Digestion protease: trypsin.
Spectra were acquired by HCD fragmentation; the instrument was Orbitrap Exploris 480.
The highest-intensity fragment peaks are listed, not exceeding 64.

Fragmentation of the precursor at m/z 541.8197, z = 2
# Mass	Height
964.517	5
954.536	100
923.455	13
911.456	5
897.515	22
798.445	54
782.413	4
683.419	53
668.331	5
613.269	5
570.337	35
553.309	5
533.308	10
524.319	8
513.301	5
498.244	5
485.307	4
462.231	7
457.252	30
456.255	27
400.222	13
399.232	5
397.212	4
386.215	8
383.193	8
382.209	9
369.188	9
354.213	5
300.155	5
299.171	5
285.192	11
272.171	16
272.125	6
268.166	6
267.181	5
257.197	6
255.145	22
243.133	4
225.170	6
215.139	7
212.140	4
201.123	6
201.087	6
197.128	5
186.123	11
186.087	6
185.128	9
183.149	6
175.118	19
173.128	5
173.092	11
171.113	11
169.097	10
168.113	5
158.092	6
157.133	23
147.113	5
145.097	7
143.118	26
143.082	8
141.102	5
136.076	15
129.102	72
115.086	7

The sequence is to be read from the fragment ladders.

The precursor ion at m/z 541.8197 carries charge 2+, so its neutral mass is 1081.625 Da.

y series, read from the C-terminus, starting from water plus a proton (19.018):
y1 175.118: +156.100 = R
y2 272.171: +97.053 = P
y3 386.215: +114.044 = N
y4 457.252: +71.037 = A
y5 570.337: +113.085 = L/I
y6 683.419: +113.082 = L/I
y7 798.445: +115.026 = D
y8 897.515: +99.070 = V
y9 954.536: +57.021 = G
Delta (MH+ - last y): 128.10 = K

b ladder (N-terminus first), start = proton (1.007):
b2 186.123: +185.116 = perhaps G + K (order unknown)
b3 285.192: +99.069 = V
b4 400.222: +115.030 = D
b5 513.301: +113.079 = L/I

Peptide: KGVDLLANPR | calculated mass: 1081.624 Da. The mass differences alone cannot distinguish L from I.

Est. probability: 99%
Peak assignments: 157.133 is internal LA-CO | 158.092 is y1-NH3 | 168.113 is b2-H2O | 169.097 is b2-NH3 | 175.118 is y1 | 185.128 is internal LA | 186.087 is internal AN | 186.123 is b2 | 255.145 is y2-NH3 | 257.197 is a3 | 267.181 is b3-H2O | 268.166 is b3-NH3 | 272.125 is internal GVD | 272.171 is y2 | 285.192 is b3 | 299.171 is internal LAN | 369.188 is y3-NH3 | 382.209 is b4-H2O | 383.193 is b4-NH3 | 386.215 is y3 | 400.222 is b4 | 457.252 is y4 | 485.307 is a5 | 513.301 is b5 | 533.308 is prec-NH3++ | 553.309 is y5-NH3 | 570.337 is y5 | 683.419 is y6 | 798.445 is y7 | 897.515 is y8 | 954.536 is y9